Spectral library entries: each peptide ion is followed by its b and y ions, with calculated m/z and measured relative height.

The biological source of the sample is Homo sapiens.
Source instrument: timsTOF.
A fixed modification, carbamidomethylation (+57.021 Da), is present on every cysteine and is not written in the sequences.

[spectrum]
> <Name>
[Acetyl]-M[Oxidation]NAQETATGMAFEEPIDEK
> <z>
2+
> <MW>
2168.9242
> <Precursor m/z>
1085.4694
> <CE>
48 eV
mz	INTENSITY [%]	label
276.155	74	y2
504.266	60	y4
601.319	71	y5
632.234	38	b5
730.362	100	y6
859.404	41	y7
1006.473	47	y8
1077.510	61	y9
1265.572	52	y11
1366.620	26	y12
1437.657	58	y13

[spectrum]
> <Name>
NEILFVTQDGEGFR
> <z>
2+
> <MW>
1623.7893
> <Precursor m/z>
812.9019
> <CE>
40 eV
mz	INTENSITY [%]	label
244.093	66	b2
357.177	69	b3
379.209	47	y3
470.261	70	b4
565.273	100	y5
617.329	35	b5
680.300	63	y6
716.398	59	b6
808.358	13	y7
817.445	17	b7
909.406	50	y8
1008.474	46	y9
1155.543	14	y10
1268.627	51	y11

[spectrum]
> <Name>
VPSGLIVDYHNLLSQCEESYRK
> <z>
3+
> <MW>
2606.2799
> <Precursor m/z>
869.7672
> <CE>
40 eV
mz	INTENSITY [%]	label
454.266	83	b5
567.350	47	b6
654.851	92	b12^2
781.445	59	b8
832.396	41	y13^2
913.928	88	y14^2
944.509	64	b9
971.425	28	y7
971.442	100	y15^2
1020.976	80	y16^2
1077.518	100	y17^2
1186.516	74	y9
1206.087	63	y20^2
1412.684	31	y11

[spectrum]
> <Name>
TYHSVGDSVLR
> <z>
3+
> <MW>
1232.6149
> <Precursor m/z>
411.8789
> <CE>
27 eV
mz	INTENSITY [%]	label
288.203	39	y2
323.153	30	b6^2
380.667	42	b7^2
387.271	60	y3
402.177	80	b3
474.303	100	y4
485.259	60	y9^2
489.209	66	b4
566.791	54	y10^2
588.278	28	b5
589.330	60	y5
645.299	38	b6
646.352	62	y6
745.420	58	y7
760.326	35	b7
832.452	72	y8

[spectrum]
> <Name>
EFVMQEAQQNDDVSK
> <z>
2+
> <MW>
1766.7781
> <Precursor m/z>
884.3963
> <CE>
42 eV
mz	INTENSITY [%]	label
277.118	82	b2
376.187	68	b3
448.240	100	y4
507.227	67	b4
563.267	76	y5
635.286	57	b5
677.310	46	y6
764.328	48	b6
805.369	49	y7
835.365	45	b7
933.427	81	y8
963.424	69	b8
1004.464	62	y9
1091.483	65	b9
1133.507	58	y10
1261.566	31	y11
1392.606	41	y12
1491.674	22	y13
1534.648	55	b13

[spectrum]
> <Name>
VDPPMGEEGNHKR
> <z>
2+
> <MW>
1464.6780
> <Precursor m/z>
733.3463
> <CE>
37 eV
mz	INTENSITY [%]	label
312.155	90	b3
409.208	54	b4
726.313	59	b7
869.422	10	y7
926.444	69	y8
1057.484	100	y9
1154.537	32	y10
1251.590	57	y11

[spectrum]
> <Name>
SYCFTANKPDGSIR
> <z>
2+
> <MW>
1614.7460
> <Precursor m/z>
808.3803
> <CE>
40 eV
mz	INTENSITY [%]	label
411.133	48	b3
644.336	53	y6
730.286	100	b6
772.431	19	y7
886.474	46	y8
957.511	35	y9
1058.559	49	y10
1205.627	65	y11
1365.658	36	y12

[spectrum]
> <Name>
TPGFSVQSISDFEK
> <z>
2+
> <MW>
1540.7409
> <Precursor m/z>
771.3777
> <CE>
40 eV
mz	INTENSITY [%]	label
256.129	95	b3
403.198	49	b4
423.224	100	y3
490.230	57	b5
538.251	57	y4
589.298	66	b6
625.283	56	y5
717.357	63	b7
738.367	10	y6
804.389	98	b8
825.399	98	y7
953.457	74	y8
1052.526	61	y9
1119.532	20	b11
1139.558	99	y10
1343.648	9	y12

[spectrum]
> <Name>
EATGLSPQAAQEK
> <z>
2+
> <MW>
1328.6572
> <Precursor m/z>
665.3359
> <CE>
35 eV
mz	INTENSITY [%]	label
276.155	66	y2
359.156	61	b4
472.240	45	b5
546.288	65	y5
656.325	85	b7
771.400	100	y7
858.432	88	y8
1028.537	71	y10

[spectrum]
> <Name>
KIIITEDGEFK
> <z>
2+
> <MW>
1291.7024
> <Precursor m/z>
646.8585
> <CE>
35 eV
mz	INTENSITY [%]	label
468.354	41	b4
595.272	53	y5
724.315	66	y6
825.362	100	y7
938.447	33	y8
1051.531	75	y9
1164.615	18	y10